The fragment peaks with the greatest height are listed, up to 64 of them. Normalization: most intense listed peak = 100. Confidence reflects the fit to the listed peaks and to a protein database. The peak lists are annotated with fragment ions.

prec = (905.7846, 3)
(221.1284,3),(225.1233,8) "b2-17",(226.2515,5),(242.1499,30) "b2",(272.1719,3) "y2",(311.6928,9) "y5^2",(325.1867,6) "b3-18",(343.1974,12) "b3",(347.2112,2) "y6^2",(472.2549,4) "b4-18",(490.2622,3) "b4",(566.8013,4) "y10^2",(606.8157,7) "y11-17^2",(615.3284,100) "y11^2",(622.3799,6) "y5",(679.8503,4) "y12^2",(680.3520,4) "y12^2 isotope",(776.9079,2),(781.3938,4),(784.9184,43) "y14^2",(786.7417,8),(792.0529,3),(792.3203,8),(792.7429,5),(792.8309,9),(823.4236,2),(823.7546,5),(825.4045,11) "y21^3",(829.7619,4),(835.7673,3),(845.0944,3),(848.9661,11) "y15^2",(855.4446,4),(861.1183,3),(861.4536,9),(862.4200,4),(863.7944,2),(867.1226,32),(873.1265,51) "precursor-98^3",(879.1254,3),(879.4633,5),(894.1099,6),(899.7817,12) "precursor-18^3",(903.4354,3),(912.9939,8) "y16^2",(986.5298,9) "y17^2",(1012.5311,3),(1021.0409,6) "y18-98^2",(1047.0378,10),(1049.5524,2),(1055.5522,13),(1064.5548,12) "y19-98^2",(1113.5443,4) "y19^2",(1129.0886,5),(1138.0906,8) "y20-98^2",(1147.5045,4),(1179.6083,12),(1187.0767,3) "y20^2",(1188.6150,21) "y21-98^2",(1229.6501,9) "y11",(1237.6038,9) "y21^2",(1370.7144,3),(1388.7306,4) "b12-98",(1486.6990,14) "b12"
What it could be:
  LQTFSS[+79.9663]FQKPLEPPNNNAPPRPR (confidence 0.95)
Modifications: phosphorylation on S6 | Calculated mass: 2714.3330 Da | Error: -0.4 ppm | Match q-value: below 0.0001 | Measured neutral mass: 2714.332 Da | Residues the ladder does not order: L1-Q2, S5-S6, P10-L11, P14-N17, P19-R21, P22-R23

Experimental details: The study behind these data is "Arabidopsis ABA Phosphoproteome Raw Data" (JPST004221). The sample derives from Arabidopsis thaliana. Protein digestion was performed with trypsin. Instrument and fragmentation method: Q Exactive, HCD.